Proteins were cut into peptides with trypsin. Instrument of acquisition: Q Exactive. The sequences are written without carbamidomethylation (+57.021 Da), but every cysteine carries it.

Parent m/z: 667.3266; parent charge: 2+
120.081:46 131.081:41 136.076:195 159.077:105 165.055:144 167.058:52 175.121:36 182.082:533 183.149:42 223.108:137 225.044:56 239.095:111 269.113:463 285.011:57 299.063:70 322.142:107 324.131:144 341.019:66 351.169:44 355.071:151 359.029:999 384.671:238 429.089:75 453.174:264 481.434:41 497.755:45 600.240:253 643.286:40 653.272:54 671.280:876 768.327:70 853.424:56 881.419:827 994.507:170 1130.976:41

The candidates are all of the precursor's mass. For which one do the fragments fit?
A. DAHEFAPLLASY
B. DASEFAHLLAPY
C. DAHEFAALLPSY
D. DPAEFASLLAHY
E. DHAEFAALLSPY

Candidate A: DAHEFAPLLASY. Matched fragment ions of the b and y series: 11 for A, 1 for B, 6 for C, 1 for D and 5 for E.

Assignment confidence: 0.99
Identified fragments:
120.081: immonium F
136.076: immonium Y
159.077: a(2)
182.082: y(1)
269.113: y(2)
322.142: y(3)-H2O
324.131: b(3)
384.671: b(7)^2+
453.174: b(4)
497.755: b(9)^2+
600.240: b(5)
643.286: a(6)
653.272: b(6)-H2O
671.280: b(6)
768.327: b(7)
853.424: a(8)
881.419: b(8)
994.507: b(9)